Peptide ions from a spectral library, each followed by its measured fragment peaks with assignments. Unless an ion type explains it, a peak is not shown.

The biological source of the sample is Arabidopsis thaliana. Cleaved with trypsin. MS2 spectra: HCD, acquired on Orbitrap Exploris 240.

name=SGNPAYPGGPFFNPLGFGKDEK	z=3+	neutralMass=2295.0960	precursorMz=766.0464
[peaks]
120.081 999 = imm. F / 129.103 373 = y1-H2O / 130.086 199 = y1-NH3 / 136.076 412 = imm. Y / 147.113 390 = y1 / 259.105 180 = b3
276.155 118 = y2 / 410.167 168 = b5-NH3 / 427.189 153 = b5 / 573.233 125 = b6-NH3 / 576.304 171 = y5 / 590.258 111 = b6
780.396 263 = y7 / 805.402 112 = y15^2+ / 853.935 799 = y16^2+ / 935.465 227 = y17^2+ / 953.484 154 = b19^2+ / 990.528 422 = y9
1019.522 131 = y19^2+ / 1104.573 195 = y10 / 1192.564 118 = b12
Reliability: secure

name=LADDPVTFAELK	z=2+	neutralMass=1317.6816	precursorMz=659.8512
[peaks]
120.081 999 = imm. F / 129.103 191 = y1-H2O / 130.087 59 = y1-NH3 / 147.113 113 = y1 / 157.134 508 = a2 / 185.129 285 = b2
260.198 72 = y2 / 298.178 35 = int. PVT / 300.156 113 = b3 / 302.100 65 = int. ADD / 371.231 26 = y3-H2O / 389.241 34 = y3
445.244 37 = int. PVTF / 449.207 27 = int. TFAE / 452.762 96 = y8^2+ / 460.279 57 = y4 / 607.349 80 = y5 / 645.328 54 = int. PVTFAE
708.396 140 = y6 / 807.468 56 = y7 / 904.519 398 = y8 / 1019.546 70 = y9 / 1134.568 212 = y10 / 1205.610 100 = y11
Reliability: secure

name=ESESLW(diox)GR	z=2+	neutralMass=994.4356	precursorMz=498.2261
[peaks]
112.087 45 = imm. R-NH3 / 158.093 97 = y1-NH3 / 159.092 172 = imm. W / 173.129 144 = int. SL-CO / 175.119 349 = y1 / 183.113 38 = int. SL-H2O
189.087 401 = a2 / 199.072 767 = b2-H2O / 201.123 65 = int. SL / 215.114 38 = y2-NH3 / 217.082 334 = b2 / 232.141 999 = y2
286.105 55 = int. SES-H2O / 304.115 39 = int. SES / 328.114 186 = b3-H2O / 346.129 29 = b3 / 415.143 171 = b4-H2O / 432.200 427 = y3-H2O
450.210 463 = y3 / 545.282 64 = y4-H2O / 563.295 294 = y4 / 632.314 125 = y5-H2O / 650.327 614 = y5 / 761.361 153 = y6-H2O
779.371 241 = y6 / 848.397 57 = y7-H2O / 866.398 83 = y7
Reliability: probable